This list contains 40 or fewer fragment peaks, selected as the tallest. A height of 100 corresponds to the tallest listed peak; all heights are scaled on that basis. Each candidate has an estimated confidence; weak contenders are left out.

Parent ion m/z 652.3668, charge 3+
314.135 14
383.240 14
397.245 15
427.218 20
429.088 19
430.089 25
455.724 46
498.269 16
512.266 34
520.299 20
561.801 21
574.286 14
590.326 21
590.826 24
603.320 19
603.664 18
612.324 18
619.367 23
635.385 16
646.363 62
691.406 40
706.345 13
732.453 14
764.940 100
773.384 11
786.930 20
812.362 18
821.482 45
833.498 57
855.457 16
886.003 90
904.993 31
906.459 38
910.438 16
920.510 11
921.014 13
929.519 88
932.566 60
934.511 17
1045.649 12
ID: PSELFAQHIVTIVHHVK
Certainty: confident
Modified residues: none
Share of listed intensity explained: 79%
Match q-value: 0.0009
Protein match: Thyroid hormone receptor-associated protein 3 (Thrap3, Q569Z6)
Species: Mus musculus
Neutral mass: 1954.079 Da
Identified fragments:
314.135 14 b3
383.240 14 y3
397.245 15 none
427.218 20 b4
429.088 19 none
430.089 25 none
455.724 46 b8(2+)
498.269 16 none
512.266 34 b9(2+)
520.299 20 y4
561.801 21 b10(2+)
574.286 14 b5
590.326 21 none
590.826 24 none
603.320 19 b11-H2O(2+)
603.664 18 none
612.324 18 b11(2+)
619.367 23 y5
635.385 16 none
646.363 62 precursor-H2O(3+)
691.406 40 y12(2+)
706.345 13 none
732.453 14 y6
764.940 100 y13(2+)
773.384 11 b7
786.930 20 b14(2+)
812.362 18 none
821.482 45 y14(2+)
833.498 57 y7
855.457 16 b15(2+)
886.003 90 y15(2+)
904.993 31 b16(2+)
906.459 38 none
910.438 16 b8
920.510 11 y16-H2O(2+)
921.014 13 y16-NH3(2+)
929.519 88 y16(2+)
932.566 60 y8
934.511 17 none
1045.649 12 y9

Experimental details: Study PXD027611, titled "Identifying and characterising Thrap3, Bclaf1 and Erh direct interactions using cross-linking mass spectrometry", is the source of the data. Organism of origin: Mus musculus. Sample conditions: strain: mouse embryonic stem cells; material: nuclear extract; treatment: DSSO cross-linking; extract: anti-ARID1A immunoprecipitation, high-pH reversed-phase fractionated. For digestion, trypsin was used. Instrument and fragmentation method: Orbitrap Fusion Lumos, CID.